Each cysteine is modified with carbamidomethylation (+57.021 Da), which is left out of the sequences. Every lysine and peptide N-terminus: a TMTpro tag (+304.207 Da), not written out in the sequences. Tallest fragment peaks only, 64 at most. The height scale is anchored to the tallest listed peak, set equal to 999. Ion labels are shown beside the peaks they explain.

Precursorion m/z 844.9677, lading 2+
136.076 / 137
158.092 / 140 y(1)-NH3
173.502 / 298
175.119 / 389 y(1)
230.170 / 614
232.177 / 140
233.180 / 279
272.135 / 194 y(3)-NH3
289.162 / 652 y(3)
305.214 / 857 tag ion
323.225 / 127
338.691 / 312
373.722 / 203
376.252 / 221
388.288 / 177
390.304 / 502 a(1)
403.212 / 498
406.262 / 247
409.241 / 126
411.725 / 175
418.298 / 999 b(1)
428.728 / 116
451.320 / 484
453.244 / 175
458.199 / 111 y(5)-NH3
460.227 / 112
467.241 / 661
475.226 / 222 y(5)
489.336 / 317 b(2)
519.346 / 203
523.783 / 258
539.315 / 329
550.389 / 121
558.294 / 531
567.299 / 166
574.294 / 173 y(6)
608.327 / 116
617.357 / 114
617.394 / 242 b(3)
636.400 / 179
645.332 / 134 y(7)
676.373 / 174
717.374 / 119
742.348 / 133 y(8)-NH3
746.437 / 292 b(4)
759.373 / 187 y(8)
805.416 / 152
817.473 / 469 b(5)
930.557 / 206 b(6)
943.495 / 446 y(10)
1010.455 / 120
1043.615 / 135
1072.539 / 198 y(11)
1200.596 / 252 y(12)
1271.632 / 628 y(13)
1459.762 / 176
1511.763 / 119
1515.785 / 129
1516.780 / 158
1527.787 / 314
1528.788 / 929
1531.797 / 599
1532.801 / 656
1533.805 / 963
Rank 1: LAQEAINAVGEGGR (prob. 0.99)
Matched intensity: 39%; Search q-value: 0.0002; Measured neutral mass: 1687.921 Da

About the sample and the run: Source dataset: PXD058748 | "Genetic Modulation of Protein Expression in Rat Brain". Sampled organism(s): Rattus norvegicus. Conditions of this sample: material: whole brain. Protein cleavage by trypsin. Spectra were recorded on Orbitrap Fusion using HCD fragmentation.